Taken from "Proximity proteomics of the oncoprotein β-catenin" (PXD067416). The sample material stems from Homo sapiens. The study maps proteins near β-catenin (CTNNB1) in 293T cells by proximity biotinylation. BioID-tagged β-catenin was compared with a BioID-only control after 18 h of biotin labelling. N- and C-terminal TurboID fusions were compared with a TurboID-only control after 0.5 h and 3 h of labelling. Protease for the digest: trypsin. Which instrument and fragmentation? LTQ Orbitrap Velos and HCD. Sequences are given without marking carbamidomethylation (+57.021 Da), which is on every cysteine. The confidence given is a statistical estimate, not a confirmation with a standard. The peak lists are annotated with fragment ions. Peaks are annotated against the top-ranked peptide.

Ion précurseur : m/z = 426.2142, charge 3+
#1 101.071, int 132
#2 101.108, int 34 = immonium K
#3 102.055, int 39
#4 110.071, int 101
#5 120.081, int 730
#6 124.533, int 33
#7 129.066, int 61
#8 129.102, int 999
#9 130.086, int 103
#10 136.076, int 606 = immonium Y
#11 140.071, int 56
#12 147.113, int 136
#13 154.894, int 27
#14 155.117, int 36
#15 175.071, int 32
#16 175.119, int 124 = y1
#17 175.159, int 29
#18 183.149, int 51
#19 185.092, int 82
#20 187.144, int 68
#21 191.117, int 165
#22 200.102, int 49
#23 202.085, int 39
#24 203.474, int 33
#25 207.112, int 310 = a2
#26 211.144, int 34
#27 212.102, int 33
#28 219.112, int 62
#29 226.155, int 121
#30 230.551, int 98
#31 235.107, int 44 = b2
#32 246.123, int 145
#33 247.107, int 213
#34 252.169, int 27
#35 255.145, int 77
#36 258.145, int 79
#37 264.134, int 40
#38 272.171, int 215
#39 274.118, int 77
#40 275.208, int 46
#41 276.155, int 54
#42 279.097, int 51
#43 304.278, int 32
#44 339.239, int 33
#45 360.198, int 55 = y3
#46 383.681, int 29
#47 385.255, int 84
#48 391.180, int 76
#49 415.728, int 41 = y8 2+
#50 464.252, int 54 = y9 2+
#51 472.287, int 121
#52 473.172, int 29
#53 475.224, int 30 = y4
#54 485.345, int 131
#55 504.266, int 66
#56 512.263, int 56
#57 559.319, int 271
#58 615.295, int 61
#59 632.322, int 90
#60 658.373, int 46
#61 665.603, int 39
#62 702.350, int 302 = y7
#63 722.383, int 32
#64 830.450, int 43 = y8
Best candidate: AYDPKGGLDNAR (confident)
Modified residues: none | Precursor mass error: +0.0 ppm | Explained intensity: 23% | Bond coverage: 7 of 11 | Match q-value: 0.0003 | Source protein: Glutamine synthetase (GLUL, P15104) | Location: 287-298 | Observed mass: 1275.621 Da